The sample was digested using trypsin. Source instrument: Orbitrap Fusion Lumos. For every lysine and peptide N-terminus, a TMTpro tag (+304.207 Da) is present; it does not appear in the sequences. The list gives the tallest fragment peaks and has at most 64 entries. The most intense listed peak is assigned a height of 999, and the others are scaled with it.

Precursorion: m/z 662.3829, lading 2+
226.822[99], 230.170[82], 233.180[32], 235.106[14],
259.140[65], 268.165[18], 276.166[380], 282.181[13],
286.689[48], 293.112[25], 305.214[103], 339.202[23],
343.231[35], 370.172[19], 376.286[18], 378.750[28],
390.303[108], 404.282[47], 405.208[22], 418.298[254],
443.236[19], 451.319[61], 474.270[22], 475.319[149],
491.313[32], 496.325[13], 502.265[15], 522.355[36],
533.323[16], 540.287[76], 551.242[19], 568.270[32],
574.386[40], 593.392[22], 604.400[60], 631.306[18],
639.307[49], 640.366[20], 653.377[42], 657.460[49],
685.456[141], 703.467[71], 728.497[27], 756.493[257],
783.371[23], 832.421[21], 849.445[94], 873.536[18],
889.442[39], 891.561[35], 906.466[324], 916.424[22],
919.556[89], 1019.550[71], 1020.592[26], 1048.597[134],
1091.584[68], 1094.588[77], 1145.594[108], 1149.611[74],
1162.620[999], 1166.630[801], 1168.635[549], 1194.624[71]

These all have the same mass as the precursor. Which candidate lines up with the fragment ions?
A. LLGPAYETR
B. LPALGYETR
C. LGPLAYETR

Option C: LGPLAYETR. The counts of b and y ions that match are 10 for A, 8 for B and 12 for C.

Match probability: 0.99
Fragment assignments:
259.140,y2-NH3
268.165,int GPL
276.166,y2
282.181,int PLA
305.214,intact tag
339.202,int GPLA
390.303,a1
405.208,y3
418.298,b1
475.319,b2
551.242,y4-NH3
568.270,y4
639.307,y5
653.377,prec-H2O²⁺
657.460,a4
685.456,b4
728.497,a5
756.493,b5
832.421,y7-NH3
849.445,y7
889.442,y8-NH3
891.561,a6
906.466,y8
919.556,b6
1048.597,b7